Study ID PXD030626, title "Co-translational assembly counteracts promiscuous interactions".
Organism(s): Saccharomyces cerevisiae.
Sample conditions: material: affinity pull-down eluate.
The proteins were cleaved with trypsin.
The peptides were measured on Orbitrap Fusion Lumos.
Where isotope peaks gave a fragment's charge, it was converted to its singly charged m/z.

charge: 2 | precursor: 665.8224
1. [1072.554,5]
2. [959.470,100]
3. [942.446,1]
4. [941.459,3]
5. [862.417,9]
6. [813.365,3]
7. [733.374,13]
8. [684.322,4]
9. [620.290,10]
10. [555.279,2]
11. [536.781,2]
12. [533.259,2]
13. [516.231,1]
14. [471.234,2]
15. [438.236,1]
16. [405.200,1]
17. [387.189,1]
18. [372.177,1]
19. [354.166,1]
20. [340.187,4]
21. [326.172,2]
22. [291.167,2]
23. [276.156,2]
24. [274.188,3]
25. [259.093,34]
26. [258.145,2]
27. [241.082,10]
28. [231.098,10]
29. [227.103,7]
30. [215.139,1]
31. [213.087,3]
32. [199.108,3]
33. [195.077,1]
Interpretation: EEIPELSQEEK (firm, 99%)
Modifications: none
Elemental formula: C56H91N13O24
Theoretical neutral mass: 1329.6300 Da
Bonds covered: 8 of 10
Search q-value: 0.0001
Protein: IML2-like protein YKR018C (YKR018C, P36114)
Location: 11-21
Annotation: 276.156: y2, 405.200: y3, 533.259: y4, 620.290: y5, 733.374: y6, 862.417: y7, 959.470: y8, 1072.554: y9, 536.781: y9²⁺, 259.093: b2, 372.177: b3, 258.145: y2-H2O, 387.189: y3-H2O, 516.231: y4-NH3, 941.459: y8-H2O, 942.446: y8-NH3, 471.234: y8-H2O²⁺, 241.082: b2-H2O, 354.166: b3-H2O, 231.098: a2, 199.108: PE-CO internal, 227.103: PE internal, 340.187: EIP internal, 555.279: PELSQ internal, 684.322: PELSQE internal